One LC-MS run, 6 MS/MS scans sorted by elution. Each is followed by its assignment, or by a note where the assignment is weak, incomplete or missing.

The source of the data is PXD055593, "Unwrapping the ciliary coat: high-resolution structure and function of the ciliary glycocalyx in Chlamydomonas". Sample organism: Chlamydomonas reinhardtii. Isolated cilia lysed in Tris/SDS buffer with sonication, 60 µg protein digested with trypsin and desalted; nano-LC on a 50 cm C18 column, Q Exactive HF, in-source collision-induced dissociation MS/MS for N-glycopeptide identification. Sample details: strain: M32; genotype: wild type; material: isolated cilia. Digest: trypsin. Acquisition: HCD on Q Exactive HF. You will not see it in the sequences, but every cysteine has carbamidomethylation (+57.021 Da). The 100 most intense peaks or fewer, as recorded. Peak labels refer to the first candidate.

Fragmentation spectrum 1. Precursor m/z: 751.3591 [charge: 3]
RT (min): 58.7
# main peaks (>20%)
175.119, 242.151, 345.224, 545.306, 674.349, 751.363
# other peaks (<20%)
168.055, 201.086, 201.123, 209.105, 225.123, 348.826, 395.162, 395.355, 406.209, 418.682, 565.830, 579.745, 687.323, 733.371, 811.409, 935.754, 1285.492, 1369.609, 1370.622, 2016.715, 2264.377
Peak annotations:
- y(1), 175.119
- y(5), 545.306
- y(6), 674.349
- y(3), 345.224
- b(2), 242.151
- b(11) iso1, 1370.622
- b(11), 1369.609
- internal AH, 209.105
- y(7), 811.409
- b(2)-NH3, 225.123
- y(7)++, 406.209
- internal EA, 201.086
Sequence: LQEQHFRDEADAHEAEAVR picked at isotope +1
Assignment confidence: highly likely
From protein: Uncharacterized protein (CHLRE_17g740261v5, A0A2K3CRP4)
Position in protein: 430-448
Protein's organism: Chlamydomonas reinhardtii

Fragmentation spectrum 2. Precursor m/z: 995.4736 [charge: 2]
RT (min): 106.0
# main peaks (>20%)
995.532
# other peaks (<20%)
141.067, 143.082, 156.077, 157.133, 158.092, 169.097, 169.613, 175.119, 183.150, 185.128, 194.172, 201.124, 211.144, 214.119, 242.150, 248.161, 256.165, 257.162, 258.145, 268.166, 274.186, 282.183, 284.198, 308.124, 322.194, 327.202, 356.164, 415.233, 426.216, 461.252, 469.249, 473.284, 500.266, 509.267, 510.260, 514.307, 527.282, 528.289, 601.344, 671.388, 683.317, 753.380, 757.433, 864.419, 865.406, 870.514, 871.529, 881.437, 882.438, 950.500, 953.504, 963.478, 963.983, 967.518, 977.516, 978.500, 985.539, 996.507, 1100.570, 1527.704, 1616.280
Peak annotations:
- y(1), 175.119
- b(2), 185.128
- b(3), 256.165
- a(2), 157.133
- y(8), 757.433
- y(6), 601.344
- y(9), 870.514
- y(10), 985.539
- internal GAL, 242.150
- b(4), 327.202
- internal AAA, 214.119
- y(11), 1100.570
- y(16)-CH4SO, 1527.704
- y(1)-NH3, 158.092
- y(4), 473.284
Sequence: AIAAAGGM[+15.9949]DDDDLGVGALANR picked at isotope +1
Assignment confidence: almost certain
From protein: Protein kinase domain-containing protein (CHLRE_17g700133v5, A0A2K3CNV4)
Position in protein: 591-611
Protein's organism: Chlamydomonas reinhardtii

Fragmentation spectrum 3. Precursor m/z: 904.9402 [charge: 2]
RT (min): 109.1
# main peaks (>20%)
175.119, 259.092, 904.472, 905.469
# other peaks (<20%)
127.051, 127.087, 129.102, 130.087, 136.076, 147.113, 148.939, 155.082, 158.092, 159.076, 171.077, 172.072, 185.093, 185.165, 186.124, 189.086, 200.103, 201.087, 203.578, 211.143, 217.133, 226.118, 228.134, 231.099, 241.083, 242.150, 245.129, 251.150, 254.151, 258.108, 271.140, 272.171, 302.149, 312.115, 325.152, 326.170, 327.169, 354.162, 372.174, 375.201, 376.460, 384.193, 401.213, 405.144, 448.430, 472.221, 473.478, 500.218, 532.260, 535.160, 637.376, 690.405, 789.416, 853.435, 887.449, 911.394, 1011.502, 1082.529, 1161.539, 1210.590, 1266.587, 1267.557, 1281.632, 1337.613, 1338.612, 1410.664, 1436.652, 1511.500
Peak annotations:
- y(1), 175.119
- b(2), 172.072
- y(12), 1082.529
- y(11), 1011.502
- y(14), 1281.632
- b(3), 271.140
- y(13), 1210.590
- y(9), 853.435
- y(1)-NH3, 158.092
- y(15), 1410.664
- y(3), 375.201
- internal AAG, 200.103
Sequence: GNVQEAQASAAAAAGHAER
Assignment confidence: almost certain
From protein: Uncharacterized protein (CHLRE_11g467950v5, A0A2K3D829)
Position in protein: 313-331
Protein's organism: Chlamydomonas reinhardtii

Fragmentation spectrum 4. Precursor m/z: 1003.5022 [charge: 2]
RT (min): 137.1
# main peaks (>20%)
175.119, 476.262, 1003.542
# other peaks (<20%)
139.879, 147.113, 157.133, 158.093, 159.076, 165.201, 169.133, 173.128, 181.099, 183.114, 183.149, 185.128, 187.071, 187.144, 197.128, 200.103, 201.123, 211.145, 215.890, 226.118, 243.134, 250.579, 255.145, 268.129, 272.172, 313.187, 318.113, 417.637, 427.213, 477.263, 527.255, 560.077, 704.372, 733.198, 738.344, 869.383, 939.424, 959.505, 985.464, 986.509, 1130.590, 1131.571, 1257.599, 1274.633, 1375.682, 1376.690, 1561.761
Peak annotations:
- y(4), 476.262
- y(1), 175.119
- y(10), 1130.590
- y(6), 704.372
- internal GE, 187.071
- y(2), 272.172
- y(12), 1274.633
- a(2), 157.133
- b(3), 313.187
- y(2)-NH3, 255.145
- y(13), 1375.682
- internal TG, 159.076
- y(1)-NH3, 158.093
- y(15), 1561.761
- y(13) iso1, 1376.690
- b(2), 185.128
- internal AQ, 200.103
- y(12)-NH3, 1257.599
- y(4) iso1, 477.263
- internal MGE, 318.113
Sequence: LAQMGETGSPTLDIDFGPR picked at isotope +1
Assignment confidence: almost certain
From protein: Flagellar associated protein (CHLRE_03g144887v5, A0A2K3DV63)
Position in protein: 1476-1494
Protein's organism: Chlamydomonas reinhardtii

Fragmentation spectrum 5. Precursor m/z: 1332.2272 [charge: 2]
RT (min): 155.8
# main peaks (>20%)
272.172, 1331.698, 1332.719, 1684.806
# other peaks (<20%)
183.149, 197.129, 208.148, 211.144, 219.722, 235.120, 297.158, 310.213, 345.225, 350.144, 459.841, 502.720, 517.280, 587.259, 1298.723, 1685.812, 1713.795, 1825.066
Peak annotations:
- b(2), 197.129
- y(3), 345.225
- b(3), 310.213
- y(5), 517.280
Sequence: VPIISAGVAGLPGIASATAGGAAGGEGDVAR picked at isotope +1
Assignment confidence: about even

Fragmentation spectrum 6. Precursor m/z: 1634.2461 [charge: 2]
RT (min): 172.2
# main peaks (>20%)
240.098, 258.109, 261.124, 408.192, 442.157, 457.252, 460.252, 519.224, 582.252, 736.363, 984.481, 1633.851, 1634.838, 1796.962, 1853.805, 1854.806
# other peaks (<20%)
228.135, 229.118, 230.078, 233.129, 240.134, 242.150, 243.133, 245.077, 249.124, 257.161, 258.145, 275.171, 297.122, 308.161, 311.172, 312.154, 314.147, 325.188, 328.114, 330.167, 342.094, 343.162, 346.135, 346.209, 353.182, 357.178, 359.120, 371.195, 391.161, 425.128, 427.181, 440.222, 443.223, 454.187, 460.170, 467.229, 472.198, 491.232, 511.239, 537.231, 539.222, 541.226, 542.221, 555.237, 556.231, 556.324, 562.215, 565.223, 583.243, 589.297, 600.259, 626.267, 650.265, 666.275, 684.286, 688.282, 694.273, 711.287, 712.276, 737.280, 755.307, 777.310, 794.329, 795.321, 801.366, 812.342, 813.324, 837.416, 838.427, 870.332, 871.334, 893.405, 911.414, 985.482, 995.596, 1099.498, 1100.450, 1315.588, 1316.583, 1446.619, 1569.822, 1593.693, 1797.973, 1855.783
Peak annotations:
- b(2), 258.109
- internal PYF, 408.192
- b(2)-H2O, 240.098
- y(4), 460.252
- y(15), 1853.805
- y(15) iso1, 1854.806
- y(6), 736.363
- b(5)-H2O, 582.252
- y(8), 984.481
- internal NDE, 359.120
- b(3)-H2O, 353.182
- internal IND, 343.162
- y(5), 589.297
- y(7), 837.416
- y(2)-NH3, 258.145
- y(3), 346.209
- y(11), 1315.588
- internal NDET, 460.170
- b(7)-H2O, 812.342
- y(2), 275.171
- internal ETV-H2O, 312.154
- b(3), 371.195
- y(9), 1099.498
- b(6)-H2O, 711.287
- b(5)-NH3, 583.243
- internal ETV, 330.167
- y(11) iso1, 1316.583
- y(2)-H2O, 257.161
- b(8)-H2O, 911.414
- y(4)-NH3, 443.223
- y(12), 1446.619
- b(4)-H2O, 467.229
- internal FEN, 391.161
- internal NAQ, 314.147
- internal PYFMSE, 755.307
- b(5), 600.259
- b(7)-NH3, 813.324
- b(6)-NH3, 712.276
- internal PYFMS, 626.267
- y(8) iso1, 985.482
- y(13), 1593.693
Sequence: EQINDETVELLEPYFMSEDFTFENAQK picked at isotope +1
Assignment confidence: almost certain